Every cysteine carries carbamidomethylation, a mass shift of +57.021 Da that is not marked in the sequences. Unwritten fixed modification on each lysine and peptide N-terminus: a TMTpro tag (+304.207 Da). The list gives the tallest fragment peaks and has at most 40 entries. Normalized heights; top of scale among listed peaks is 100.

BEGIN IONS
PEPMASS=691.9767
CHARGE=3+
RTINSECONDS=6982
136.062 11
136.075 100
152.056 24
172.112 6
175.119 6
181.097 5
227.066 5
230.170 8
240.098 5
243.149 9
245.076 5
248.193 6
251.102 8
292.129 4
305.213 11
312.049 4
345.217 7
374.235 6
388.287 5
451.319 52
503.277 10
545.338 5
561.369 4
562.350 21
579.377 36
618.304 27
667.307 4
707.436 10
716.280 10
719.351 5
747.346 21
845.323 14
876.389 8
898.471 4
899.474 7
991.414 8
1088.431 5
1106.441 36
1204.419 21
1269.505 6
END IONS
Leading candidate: S[Phospho]EDEEDDYQQK
How sure: confident
Not ruled out: none
Mods: phosphorylation on S1; Chemical formula: C71[13C]14H131N16[15N]4O37P; Calculated mass: 2072.9073 Da; Precursor error: +0.5 ppm; Share of listed intensity explained: 74%; Bond coverage: 6 of 10; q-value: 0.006; Organism: Homo sapiens; Neutral mass: 2072.908 Da; Peptide ends: one end was not made by the enzyme; Residues the ladder does not order: S1-D3, E5-D7
Marked peaks: 451.319 y1 | 579.377 y2 | 707.436 y3 | 716.280 b3 | 845.323 b4 | 1204.419 b7 | 561.369 y2-18 | 562.350 y2-17 | 503.277 b2-98 | 618.304 b3-98 | 747.346 b4-98 | 876.389 b5-98 | 991.414 b6-98 | 1106.441 b7-98 | 1269.505 b8-98 | 227.066 int ED-18 | 245.076 int ED | 292.129 int YQ | 136.075 immonium Y | 305.213 tag ion

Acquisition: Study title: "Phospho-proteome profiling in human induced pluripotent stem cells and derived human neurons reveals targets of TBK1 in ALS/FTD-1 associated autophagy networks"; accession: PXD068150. The material is from Homo sapiens. The sample: method: TMTpro 18-plex, Orbitrap HCD MS2. Enzyme used for proteolysis: trypsin. MS2 fragmentation method: HCD.